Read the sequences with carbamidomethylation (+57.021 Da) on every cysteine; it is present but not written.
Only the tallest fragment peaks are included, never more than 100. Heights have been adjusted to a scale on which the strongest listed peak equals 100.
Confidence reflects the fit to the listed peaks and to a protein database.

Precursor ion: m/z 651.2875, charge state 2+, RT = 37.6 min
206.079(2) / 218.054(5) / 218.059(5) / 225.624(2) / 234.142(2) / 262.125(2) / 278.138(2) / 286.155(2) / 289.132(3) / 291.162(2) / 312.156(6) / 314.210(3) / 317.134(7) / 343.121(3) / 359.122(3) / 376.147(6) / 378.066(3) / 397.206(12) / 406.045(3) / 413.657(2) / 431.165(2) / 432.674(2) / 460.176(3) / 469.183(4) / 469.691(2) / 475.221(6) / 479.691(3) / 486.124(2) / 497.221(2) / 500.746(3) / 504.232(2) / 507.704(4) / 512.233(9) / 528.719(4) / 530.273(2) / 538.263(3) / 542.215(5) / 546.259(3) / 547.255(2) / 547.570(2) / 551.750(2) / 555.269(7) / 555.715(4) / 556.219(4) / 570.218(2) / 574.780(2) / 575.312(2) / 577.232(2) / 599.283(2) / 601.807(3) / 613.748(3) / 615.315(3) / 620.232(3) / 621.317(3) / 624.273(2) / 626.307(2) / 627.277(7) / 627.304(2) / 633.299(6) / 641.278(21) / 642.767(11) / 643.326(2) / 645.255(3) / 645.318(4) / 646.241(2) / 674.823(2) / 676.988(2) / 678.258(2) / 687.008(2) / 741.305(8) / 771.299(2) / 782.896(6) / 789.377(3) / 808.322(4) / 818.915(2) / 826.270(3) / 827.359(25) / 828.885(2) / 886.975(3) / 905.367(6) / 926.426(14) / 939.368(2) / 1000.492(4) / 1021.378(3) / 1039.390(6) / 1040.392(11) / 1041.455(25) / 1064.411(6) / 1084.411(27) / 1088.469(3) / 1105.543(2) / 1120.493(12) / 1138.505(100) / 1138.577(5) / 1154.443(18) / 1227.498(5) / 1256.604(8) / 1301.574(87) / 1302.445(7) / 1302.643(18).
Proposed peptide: YPDVWEDYSK
ID confidence: high
Competing matches: none
Elemental formula: C61H80N12O20 | Calculated monoisotopic mass: 1300.5612 Da | Intensity explained: 51% | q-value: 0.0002 | From protein: Zinc metalloprotease (CCNA_03619, A0A0H3CCN8) | Residues: 449-458 | Organism: Caulobacter vibrioides | Cleavage: one end was not made by the enzyme | Order not shown by the fragments: S9-K10
Annotated peaks:
ion	m/z
y2	234.14
y3	397.21
y4	512.23
y5	641.28
y6	827.36
y7	926.43
y8	1041.46
y9	1138.51
b3	376.15
b4	475.22
b7	905.37
y9-H2O	1120.49
precursor-NH3^2	642.77
precursor	1301.57
int PDV	312.16
int PDVWE	627.28

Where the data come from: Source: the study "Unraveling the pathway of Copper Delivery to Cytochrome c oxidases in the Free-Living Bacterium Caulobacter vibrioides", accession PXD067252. Origin (species): Caulobacter vibrioides NA1000. Conditions of this sample: strain: NA1000; material: whole cells. The protein sample was treated with trypsin for digestion. Spectrometer: timsTOF Pro.